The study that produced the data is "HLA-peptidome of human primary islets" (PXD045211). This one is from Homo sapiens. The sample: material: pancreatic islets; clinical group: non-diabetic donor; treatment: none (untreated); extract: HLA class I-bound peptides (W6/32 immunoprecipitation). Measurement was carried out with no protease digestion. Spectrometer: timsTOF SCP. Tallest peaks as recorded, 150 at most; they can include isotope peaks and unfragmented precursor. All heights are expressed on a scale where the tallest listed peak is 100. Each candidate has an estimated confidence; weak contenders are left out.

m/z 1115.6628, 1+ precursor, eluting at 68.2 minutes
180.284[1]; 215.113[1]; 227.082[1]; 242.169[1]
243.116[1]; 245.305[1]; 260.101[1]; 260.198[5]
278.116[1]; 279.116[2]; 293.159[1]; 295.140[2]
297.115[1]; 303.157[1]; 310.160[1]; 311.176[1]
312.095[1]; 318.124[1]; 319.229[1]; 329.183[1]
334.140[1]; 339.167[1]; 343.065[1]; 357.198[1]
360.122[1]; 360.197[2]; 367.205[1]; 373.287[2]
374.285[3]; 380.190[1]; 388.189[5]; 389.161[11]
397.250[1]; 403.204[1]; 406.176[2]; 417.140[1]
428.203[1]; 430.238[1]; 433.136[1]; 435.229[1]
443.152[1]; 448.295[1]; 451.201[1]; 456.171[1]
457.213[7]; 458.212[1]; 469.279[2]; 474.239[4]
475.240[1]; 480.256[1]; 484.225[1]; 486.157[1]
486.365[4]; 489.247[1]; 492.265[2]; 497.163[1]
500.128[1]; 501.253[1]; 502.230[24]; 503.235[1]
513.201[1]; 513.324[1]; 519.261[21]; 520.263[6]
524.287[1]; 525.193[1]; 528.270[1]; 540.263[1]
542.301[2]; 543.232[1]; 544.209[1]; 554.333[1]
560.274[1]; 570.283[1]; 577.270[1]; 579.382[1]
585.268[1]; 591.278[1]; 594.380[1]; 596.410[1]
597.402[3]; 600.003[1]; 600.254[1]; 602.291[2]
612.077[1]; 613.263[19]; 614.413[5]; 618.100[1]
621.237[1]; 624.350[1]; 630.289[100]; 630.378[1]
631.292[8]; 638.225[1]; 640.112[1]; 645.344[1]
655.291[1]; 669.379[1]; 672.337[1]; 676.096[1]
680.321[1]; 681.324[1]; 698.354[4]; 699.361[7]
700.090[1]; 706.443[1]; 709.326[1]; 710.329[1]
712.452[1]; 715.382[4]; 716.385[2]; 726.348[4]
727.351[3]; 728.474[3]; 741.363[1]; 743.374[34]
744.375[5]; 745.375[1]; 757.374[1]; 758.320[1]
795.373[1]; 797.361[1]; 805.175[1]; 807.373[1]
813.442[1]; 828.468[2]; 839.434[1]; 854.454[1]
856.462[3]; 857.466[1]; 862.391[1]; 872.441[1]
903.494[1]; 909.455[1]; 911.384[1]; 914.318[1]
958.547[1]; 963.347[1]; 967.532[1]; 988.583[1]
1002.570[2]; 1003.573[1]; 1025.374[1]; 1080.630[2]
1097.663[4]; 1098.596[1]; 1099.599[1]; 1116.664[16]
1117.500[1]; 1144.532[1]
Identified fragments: y2 = 260.198, int. YN = 278.116, a3 = 360.197, y3 = 373.287, b3 = 388.189, int. YNQ = 406.176, int. NQII = 469.279, a4 = 474.239, a4 M+1 = 475.240, b4-H2O = 484.225, y4 = 486.365, b4 = 502.230, b4 M+1 = 503.235, int. LYNQ = 519.261, int. LYNQ M+1 = 520.263, y5-NH3 = 597.402, a5 = 602.291, b5-NH3 = 613.263, b5 = 630.289, b5 M+1 = 631.292, a6 = 715.382, a6 M+1 = 716.385, b6-NH3 = 726.348, b6-NH3 M+1 = 727.351, y6 = 728.474, b6 = 743.374, b6 M+1 = 744.375, b6 M+2 = 745.375, a7 = 828.468, b7-NH3 = 839.434, b7 = 856.462, b7 M+1 = 857.466, b8-NH3 = 967.532
Peptide: [Gln->pyro-Glu]-QLYNQIIKL (99%)
Molecular formula: C53H86N12O14
Calculated monoisotopic mass: 1114.6386 Da
Explained intensity: 64%
Bonds covered: 5 of 8
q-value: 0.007
Protein: Signal recognition particle subunit SRP72 (SRP72, O76094)
Protein positions: 247-255
Taxon: Homo sapiens
Precursor neutral mass: 1114.656 Da
Stretches of unproven order: Q1-Y3, K8-L9